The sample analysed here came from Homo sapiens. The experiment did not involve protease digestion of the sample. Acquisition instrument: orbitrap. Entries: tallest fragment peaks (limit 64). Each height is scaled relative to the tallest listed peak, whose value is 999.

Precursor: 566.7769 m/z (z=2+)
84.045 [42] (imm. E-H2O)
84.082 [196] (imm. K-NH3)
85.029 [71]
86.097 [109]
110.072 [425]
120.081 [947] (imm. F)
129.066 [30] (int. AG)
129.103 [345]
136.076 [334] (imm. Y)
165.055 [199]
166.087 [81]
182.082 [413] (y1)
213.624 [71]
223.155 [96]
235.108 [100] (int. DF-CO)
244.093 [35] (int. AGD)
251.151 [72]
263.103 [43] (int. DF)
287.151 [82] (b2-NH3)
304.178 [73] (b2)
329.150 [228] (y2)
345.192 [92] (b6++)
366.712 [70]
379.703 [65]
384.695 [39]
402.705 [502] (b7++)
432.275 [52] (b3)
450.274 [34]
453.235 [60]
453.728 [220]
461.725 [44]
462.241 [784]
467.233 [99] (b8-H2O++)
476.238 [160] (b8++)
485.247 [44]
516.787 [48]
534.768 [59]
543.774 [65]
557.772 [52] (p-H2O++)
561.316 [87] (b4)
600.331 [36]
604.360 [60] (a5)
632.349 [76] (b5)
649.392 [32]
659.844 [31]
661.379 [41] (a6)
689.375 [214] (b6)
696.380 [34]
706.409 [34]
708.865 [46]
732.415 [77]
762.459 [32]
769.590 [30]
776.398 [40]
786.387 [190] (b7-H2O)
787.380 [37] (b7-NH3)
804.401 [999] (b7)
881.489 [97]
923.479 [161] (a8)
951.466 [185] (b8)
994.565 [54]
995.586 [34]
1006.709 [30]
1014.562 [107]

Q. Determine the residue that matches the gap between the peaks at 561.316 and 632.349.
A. The interval measures 71.033 and matches alanine (A), residue mass 71.037.

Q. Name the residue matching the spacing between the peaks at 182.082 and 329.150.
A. The gap is 147.068, which matches phenylalanine (F), residue mass 147.068.

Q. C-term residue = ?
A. Tyrosine, i.e. Y.

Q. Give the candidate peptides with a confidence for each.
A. FRKEAGDFY 99%

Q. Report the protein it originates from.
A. Transcription factor 20 (TCF20, Q9UGU0), residues 82 to 90.

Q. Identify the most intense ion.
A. For m/z 804.401, the assignment is b7: the first 7 residues (FRKEAGD), charge 1+.

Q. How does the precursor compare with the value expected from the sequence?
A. The error is +3.8 ppm, given a calculated m/z of 566.7747.